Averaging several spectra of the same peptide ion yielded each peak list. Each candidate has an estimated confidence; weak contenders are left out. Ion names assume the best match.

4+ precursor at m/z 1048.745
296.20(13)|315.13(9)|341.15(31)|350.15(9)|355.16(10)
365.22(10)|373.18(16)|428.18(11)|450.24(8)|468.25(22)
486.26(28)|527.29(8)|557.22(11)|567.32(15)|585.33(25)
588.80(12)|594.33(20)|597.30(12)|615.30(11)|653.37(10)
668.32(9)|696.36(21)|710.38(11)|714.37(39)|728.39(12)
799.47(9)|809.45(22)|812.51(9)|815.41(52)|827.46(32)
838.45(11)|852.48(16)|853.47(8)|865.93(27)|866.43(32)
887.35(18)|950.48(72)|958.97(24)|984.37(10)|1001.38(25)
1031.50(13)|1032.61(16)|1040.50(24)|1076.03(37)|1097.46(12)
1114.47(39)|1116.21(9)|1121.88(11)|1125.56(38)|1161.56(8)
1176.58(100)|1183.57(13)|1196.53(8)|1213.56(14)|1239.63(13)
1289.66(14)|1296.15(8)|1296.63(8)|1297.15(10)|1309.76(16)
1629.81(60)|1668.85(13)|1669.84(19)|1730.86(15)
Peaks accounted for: 341.15 = int PDQ, 350.15 = int YW, 355.16 = b4-H2O, 373.18 = b4, 468.25 = b5-H2O, 486.26 = b5, 567.32 = b6-H2O, 585.33 = b6, 588.80 = y10 2+, 668.32 = y5, 696.36 = b7-H2O, 714.37 = b7, 799.47 = a8, 809.45 = b8-H2O, 815.41 = y14 2+, 827.46 = b8, 865.93 = y15 2+, 866.43 = y15 2+ iso1, 950.48 = y8, 958.97 = y16 2+, 1031.50 = y17-H2O 2+, 1040.50 = y17 2+, 1076.03 = y18 2+, 1125.56 = y19 2+, 1176.58 = y10, 1239.63 = y21 2+, 1289.66 = y11, 1629.81 = y14, 1730.86 = y15
Putative IDs:
1. GSVELVEIPTN[Deamidated]DETNDN[Deamidated]IVAYWTPDQLPEPGKEMNFK (confidence 0.40)
2. GSVELVEIPTNDETN[Deamidated]DN[Deamidated]IVAYWTPDQLPEPGKEMNFK (confidence 0.30)
3. GSVELVEIPTN[Deamidated]DETN[Deamidated]DNIVAYWTPDQLPEPGKEMNFK (confidence 0.20)
The doubt is over which residue is modified.
Protein match: Glucans biosynthesis protein G (mdoG, P33136)
Taxon: Escherichia coli

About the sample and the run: Material from Escherichia coli was analysed. Precursor fragmentation: HCD.